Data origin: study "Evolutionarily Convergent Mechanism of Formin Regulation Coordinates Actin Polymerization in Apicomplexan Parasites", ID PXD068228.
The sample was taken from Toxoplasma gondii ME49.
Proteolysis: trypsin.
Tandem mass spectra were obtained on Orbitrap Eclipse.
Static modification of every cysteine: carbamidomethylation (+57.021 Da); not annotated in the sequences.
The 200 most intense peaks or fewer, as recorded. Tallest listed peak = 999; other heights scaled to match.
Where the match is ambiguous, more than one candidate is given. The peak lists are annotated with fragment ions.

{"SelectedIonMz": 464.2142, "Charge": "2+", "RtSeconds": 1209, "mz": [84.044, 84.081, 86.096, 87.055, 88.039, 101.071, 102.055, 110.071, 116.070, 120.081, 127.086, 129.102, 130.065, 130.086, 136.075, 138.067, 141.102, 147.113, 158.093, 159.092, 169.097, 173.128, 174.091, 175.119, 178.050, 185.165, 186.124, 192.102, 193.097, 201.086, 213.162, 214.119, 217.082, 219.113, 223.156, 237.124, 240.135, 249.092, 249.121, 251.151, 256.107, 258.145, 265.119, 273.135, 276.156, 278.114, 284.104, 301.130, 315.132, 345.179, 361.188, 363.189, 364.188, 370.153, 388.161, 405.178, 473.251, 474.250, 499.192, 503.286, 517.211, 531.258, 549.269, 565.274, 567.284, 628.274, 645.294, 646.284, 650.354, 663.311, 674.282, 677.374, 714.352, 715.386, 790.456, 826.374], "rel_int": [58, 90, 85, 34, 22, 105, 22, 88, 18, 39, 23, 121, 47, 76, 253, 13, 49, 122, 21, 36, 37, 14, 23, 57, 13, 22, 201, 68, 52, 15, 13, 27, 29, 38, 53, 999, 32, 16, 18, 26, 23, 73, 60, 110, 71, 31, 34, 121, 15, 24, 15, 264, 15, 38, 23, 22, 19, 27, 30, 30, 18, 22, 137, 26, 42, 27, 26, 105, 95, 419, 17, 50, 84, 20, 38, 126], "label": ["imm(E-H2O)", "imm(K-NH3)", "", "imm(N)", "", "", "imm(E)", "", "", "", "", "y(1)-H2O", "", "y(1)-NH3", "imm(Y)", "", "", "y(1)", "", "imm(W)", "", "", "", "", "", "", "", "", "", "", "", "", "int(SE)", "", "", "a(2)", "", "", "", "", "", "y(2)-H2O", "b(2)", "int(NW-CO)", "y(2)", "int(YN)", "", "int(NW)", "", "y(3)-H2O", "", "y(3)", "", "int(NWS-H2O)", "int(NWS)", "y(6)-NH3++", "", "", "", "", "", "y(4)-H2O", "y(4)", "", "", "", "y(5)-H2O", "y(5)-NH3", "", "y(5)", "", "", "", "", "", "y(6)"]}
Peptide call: TYNWSEK
Confidence in the match: very high, 99%
Not ruled out: -
Chemical formula: C42H58N10O14
Bond coverage: 6 of 6
Protein: Ribosomal protein L37 (RPL37, A0A125YUV2)
Position in protein: 49-55
Taxon: Toxoplasma gondii
Observed mass: 926.414 Da
Stretches of unproven order: none